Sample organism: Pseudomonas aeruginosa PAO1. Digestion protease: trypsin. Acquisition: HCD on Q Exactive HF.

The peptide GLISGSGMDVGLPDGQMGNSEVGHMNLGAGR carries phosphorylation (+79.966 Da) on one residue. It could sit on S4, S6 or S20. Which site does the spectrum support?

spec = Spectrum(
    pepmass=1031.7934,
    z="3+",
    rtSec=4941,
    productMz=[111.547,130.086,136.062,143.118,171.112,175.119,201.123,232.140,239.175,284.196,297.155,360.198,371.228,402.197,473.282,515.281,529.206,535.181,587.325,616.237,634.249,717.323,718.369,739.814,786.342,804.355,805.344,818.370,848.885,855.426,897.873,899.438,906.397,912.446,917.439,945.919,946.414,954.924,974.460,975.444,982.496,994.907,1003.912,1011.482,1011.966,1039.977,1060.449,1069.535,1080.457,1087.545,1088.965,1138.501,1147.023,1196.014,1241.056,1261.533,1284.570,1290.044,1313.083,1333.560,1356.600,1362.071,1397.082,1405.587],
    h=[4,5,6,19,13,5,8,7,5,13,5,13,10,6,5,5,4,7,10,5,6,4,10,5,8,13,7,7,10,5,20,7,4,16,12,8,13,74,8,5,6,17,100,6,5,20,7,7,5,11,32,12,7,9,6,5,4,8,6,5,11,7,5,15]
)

The residue carrying it is S20: GLISGSGMDVGLPDGQMGNS[+79.9663]EVGHMNLGAGR. Judged by y17++ at 897.873, y19++ at 1003.912 and y21++ at 1088.965, the fit is to S20 and not to S6. With the modification on S20 there is a fit to y17++ at 897.873, y19++ at 1003.912 and y21++ at 1088.965; with it on S4 there is not.

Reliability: 0.99
Labelled peaks: 175.119: y1, 232.140: y2, 360.198: y4, 473.282: y5, 587.325: y6, 718.369: y7, 855.426: y8, 912.446: y9, 739.814: y14++, 897.873: y17++, 1003.912: y19++, 1060.449: y20++, 1088.965: y21++, 1138.501: y22++, 1196.014: y23++, 1261.533: y24++, 1290.044: y25++, 1333.560: y26++, 1362.071: y27++, 1405.587: y28++, 171.112: b2, 284.196: b3, 371.228: b4, 515.281: b6, 818.370: b9, 917.439: b10, 974.460: b11, 1087.545: b12, 848.885: y17-H3PO4++, 906.397: y18-H3PO4++, 954.924: y19-H3PO4++, 994.907: y19-H2O++, 1039.977: y21-H3PO4++, 1080.457: y21-NH3++, 1147.023: y23-H3PO4++, 1241.056: y25-H3PO4++, 1284.570: y26-H3PO4++, 1313.083: y27-H3PO4++, 1356.600: y28-H3PO4++, 1397.082: y28-NH3++, 1069.535: b12-H2O, 143.118: a2, 201.123: int. IS, 529.206: int. PDGQM